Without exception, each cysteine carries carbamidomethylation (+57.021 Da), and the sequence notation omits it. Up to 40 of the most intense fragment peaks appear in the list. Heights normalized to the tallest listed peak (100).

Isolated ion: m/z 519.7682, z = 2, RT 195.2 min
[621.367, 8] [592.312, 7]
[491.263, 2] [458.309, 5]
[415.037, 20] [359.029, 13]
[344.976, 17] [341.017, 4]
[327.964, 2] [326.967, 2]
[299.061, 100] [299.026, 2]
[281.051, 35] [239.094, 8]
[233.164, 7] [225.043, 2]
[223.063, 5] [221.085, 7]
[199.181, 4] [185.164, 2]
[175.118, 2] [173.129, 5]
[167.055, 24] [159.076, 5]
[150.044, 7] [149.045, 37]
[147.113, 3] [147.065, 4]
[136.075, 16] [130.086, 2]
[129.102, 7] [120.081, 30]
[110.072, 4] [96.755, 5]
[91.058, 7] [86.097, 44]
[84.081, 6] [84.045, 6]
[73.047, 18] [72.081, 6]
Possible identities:
* DAFITALCK (high)
PTMs: only the fixed ones
Formula: C46H75N11O14S
Precursor error: +0.3 ppm
Bonds covered: 3 of 8
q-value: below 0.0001
Precursor neutral mass: 1037.522 Da
Peak labels: imm(K-NH3) (84.08) | imm(L/I) (86.10) | imm(F) (120.08) | y1-H2O (129.10) | y1-NH3 (130.09) | y1 (147.11) | a2 (159.08) | y4 (491.26) | y5 (592.31)

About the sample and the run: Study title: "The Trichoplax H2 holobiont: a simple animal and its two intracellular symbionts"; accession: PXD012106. Biological source: Trichoplax sp. H2. Sample details: material: whole animals. Digestion protease: trypsin. Instrument: Q Exactive, HCD.